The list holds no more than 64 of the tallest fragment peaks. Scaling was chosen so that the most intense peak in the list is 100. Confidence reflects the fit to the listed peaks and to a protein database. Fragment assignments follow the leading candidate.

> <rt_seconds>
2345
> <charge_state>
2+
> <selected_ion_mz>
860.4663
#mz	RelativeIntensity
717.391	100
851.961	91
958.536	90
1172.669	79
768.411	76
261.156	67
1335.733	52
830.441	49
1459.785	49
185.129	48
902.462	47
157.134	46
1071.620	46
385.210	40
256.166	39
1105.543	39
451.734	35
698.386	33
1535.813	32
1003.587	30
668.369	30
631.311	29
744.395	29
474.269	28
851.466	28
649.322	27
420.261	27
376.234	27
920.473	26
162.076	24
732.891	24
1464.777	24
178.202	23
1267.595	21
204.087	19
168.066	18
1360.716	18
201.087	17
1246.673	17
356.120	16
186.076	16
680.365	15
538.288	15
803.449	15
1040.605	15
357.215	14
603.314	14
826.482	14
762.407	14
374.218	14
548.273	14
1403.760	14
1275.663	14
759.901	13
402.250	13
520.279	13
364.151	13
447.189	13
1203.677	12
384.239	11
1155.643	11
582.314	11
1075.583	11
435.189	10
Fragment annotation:
| m/z | ion |
|---|---|
| 157.134 | a2 |
| 185.129 | b2 |
| 201.087 | internal AE |
| 256.166 | b3 |
| 261.156 | y2 |
| 357.215 | a4 |
| 364.151 | internal AEY |
| 385.210 | b4 |
| 474.269 | y5 |
| 520.279 | a5 |
| 548.273 | b5 |
| 603.314 | y6 |
| 631.311 | b6-H2O |
| 649.322 | b6 |
| 668.369 | y12^2 |
| 732.891 | y13^2 |
| 744.395 | b7-H2O |
| 759.901 | y14-NH3^2 |
| 762.407 | b7 |
| 768.411 | y14^2 |
| 830.441 | y8 |
| 851.466 | parent-H2O^2 |
| 851.961 | parent-NH3^2 |
| 958.536 | y9 |
| 1003.587 | b9 |
| 1071.620 | y10 |
| 1155.643 | y11-NH3 |
| 1172.669 | y11 |
| 1246.673 | b11 |
| 1335.733 | y12 |
| 1360.716 | b13 |
| 1459.785 | b14 |
| 1464.777 | y13 |
| 1535.813 | y14 |
Best candidate: AIAEYTIKINEGGVKN
P(correct): 0.99
Next best: -
PTMs: none
Matched intensity: 65%
Cleavages seen: 12 of 15
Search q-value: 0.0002
Protein's organism: Physcomitrium patens

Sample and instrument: Sample origin: Physcomitrium patens. Peptidomic mass spectrometry of the moss Physcomitrella patens was used to validate translation of small open reading frames predicted in long non-coding RNAs. The sample: material: gametophore; extract: endogenous peptides. Measurement was carried out with no protease digestion. Mass spectrometer: Q Exactive HF. Fragmentation method: HCD.